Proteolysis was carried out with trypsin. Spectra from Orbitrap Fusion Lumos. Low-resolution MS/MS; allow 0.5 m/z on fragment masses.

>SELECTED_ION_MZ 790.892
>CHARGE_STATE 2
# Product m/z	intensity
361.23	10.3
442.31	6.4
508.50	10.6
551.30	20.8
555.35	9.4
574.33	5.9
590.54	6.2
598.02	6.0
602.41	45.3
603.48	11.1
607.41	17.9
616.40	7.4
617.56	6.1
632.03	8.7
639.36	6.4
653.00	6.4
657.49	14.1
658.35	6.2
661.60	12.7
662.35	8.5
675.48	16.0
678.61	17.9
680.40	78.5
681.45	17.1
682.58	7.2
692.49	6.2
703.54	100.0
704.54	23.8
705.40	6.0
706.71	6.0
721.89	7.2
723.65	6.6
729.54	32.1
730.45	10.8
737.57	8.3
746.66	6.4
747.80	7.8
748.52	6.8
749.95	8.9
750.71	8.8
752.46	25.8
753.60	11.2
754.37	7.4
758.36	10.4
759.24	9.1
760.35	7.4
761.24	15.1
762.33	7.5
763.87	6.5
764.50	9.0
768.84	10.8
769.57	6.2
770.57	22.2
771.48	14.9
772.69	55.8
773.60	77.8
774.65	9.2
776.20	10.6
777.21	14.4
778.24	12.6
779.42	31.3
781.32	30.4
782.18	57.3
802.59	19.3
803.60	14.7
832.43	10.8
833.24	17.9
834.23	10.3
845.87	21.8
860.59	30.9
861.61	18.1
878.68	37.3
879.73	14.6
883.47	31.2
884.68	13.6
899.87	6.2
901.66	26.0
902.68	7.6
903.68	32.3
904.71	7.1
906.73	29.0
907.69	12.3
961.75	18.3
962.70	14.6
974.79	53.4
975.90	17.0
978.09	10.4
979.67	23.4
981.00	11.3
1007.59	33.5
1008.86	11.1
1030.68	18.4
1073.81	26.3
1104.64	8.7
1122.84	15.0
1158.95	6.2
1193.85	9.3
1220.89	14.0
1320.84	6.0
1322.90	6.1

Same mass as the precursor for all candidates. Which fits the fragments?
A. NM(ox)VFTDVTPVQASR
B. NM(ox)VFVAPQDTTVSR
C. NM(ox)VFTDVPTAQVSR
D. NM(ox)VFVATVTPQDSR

Choose D, NM(ox)VFVATVTPQDSR. Matched b and y ions stand at 6 for A, 8 for B, 6 for C and 14 for D.

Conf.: secure, 99%
Fragment annotation:
  361.23 b3
  508.50 b4
  590.54 b5-NH3
  602.41 y5
  603.48 y5 M+1
  607.41 b5
  661.60 b6-NH3
  678.61 b6
  703.54 y6
  704.54 y6 M+1
  779.42 b7
  782.18 precursor-H2O++
  802.59 y7
  860.59 b8-H2O
  878.68 b8
  879.73 b8 M+1
  903.68 y8
  904.71 y8 M+1
  961.75 b9-H2O
  974.79 y9
  975.90 y9 M+1
  979.67 b9
  1073.81 y10
  1220.89 y11